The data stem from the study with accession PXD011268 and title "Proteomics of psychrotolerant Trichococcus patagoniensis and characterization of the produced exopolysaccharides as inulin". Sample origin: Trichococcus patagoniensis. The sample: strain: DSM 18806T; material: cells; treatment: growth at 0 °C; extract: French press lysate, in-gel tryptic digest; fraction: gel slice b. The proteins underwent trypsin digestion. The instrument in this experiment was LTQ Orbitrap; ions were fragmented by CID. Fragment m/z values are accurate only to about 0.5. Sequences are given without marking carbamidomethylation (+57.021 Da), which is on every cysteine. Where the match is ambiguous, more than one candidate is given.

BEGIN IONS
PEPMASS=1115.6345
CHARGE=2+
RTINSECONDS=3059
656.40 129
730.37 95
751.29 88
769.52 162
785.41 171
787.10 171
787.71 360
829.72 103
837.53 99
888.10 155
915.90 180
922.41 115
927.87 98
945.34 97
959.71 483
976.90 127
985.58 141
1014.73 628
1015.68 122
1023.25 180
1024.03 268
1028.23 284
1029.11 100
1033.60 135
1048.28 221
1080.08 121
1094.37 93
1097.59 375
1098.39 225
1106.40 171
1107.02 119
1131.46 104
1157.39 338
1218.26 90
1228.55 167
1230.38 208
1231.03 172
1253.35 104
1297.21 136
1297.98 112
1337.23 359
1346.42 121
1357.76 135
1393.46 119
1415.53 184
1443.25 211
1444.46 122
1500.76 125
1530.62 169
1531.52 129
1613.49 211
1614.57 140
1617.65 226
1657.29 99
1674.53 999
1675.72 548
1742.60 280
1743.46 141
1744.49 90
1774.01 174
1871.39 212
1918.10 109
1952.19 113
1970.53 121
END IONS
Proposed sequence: ALQGSVGSSSQSLLKGIEEVLK 0.90
Formula: C96H168N26O34
Error: +14.7 ppm
Source protein: Oligopeptidase F (C8U37_10175, A0A2T5IR12)
Observed mass: 2229.254 Da
Residues whose order the peaks leave open: G4-V6, S9-Q11, S12-L13, L14-G16, E19-K22
Interpreted peaks:
| m/z | ion |
|---|---|
| 730.37 | y6 |
| 1028.23 | y9 |
| 1228.55 | y11 |
| 1530.62 | y14 |
| 1617.65 | y15 |
| 1674.53 | y16 |
| 959.71 | y19^2 |
| 1023.25 | y20^2 |
| 1080.08 | y21^2 |
| 1613.49 | b17 |
| 1742.60 | b18 |
| 787.10 | b9 or y7 |
| 1106.40 | prec-18^2 |
| 1029.11 | y9 iso1 |
| 1531.52 | y14 iso1 |
| 1614.57 | b17 iso1 |
| 1675.72 | y16 iso1 |
| 1743.46 | b18 iso1 |